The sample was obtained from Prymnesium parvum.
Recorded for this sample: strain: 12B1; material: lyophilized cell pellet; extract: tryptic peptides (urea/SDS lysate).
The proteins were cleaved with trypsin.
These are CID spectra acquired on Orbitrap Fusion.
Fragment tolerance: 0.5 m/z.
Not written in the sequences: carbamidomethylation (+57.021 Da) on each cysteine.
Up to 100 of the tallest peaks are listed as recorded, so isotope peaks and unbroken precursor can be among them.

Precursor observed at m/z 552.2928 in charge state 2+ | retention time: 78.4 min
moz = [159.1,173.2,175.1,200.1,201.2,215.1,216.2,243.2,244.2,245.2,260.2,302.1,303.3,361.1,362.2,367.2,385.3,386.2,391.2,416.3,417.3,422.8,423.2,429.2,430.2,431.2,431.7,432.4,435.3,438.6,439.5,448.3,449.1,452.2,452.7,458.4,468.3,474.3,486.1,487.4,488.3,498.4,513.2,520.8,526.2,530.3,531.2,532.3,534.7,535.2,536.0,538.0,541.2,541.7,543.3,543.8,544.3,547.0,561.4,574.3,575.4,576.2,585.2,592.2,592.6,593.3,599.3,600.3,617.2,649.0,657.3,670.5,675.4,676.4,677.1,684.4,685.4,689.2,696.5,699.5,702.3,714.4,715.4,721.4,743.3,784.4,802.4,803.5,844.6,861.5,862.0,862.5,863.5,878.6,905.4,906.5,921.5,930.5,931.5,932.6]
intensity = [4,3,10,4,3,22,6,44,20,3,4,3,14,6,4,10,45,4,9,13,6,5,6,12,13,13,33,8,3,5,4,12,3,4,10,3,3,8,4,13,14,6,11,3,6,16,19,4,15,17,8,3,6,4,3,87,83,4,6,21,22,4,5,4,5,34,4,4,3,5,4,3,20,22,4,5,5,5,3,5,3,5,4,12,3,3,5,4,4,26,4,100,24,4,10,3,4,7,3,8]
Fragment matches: precursor-H2O++ = 543.8 | b2 = 243.2 | y7 = 861.5 | a2 = 215.1 | y5 = 574.3 | y6 = 675.4 | b4 = 530.3 | y2 = 303.3 | y4 = 487.4 | y7++ = 431.2 | y3 = 416.3 | b3 = 429.2 | y1 = 175.1 | immonium W = 159.1 | b5-H2O = 599.3
Peptide matches: {"LEWTSALQR": "99%"}
Mods: none | Error: -5.5 ppm | Matched intensity: 28% | Backbone bonds with an ion: 7 of 8 | Protein: PH domain-containing protein (AB1Y20_013523, A0AB34II38) | Organism: Prymnesium parvum | Observed mass: 1102.571 Da | Residues whose order the peaks leave open: L1-E2